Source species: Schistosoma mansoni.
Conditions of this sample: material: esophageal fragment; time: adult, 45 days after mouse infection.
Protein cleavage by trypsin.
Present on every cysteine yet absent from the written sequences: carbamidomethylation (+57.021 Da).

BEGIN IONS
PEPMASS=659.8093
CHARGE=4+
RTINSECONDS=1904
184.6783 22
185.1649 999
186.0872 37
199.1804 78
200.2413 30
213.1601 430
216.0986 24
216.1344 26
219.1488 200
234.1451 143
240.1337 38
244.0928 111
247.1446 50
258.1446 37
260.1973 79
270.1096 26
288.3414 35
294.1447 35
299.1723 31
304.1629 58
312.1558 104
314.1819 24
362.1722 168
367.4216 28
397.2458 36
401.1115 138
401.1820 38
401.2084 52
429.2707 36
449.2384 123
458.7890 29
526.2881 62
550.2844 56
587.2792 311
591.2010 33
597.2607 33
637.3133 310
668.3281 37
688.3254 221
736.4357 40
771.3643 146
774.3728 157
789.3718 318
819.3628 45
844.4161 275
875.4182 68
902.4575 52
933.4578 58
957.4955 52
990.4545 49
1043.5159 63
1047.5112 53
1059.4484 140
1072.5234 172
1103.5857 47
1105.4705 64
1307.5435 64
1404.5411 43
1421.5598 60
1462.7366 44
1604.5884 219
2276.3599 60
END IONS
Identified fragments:
- 234.1451: y2 +SK
- 449.2384: y4 +SQ
- 550.2844: y5 +T
- 637.3133: y6 +S
- 774.3728: y7 +H
- 875.4182: y8 +T
- 990.4545: y9 +D
- 1105.4705: y10 +D
- 1307.5435: y12 +DS
- 1421.5598: y13 +N
- 213.1601: b2 +VL
- 216.1344: y2-H2O
- 1404.5411: y13-NH3
- 736.4357: b7-H2O
- 185.1649: a2
- 299.1723: LGQ internal
- 314.1819: GQK internal
ID: VLLGQKDQFDANDSDDTHSTSQSK - probable
Elemental formula: C108H170N32O45; Monoisotopic mass: 2635.1998 Da; Precursor error: +3.1 ppm; Cleavages seen: 11 of 23; Residues the ladder does not order: V1-L2, L3-A11, D13-S14, S21-Q22, S23-K24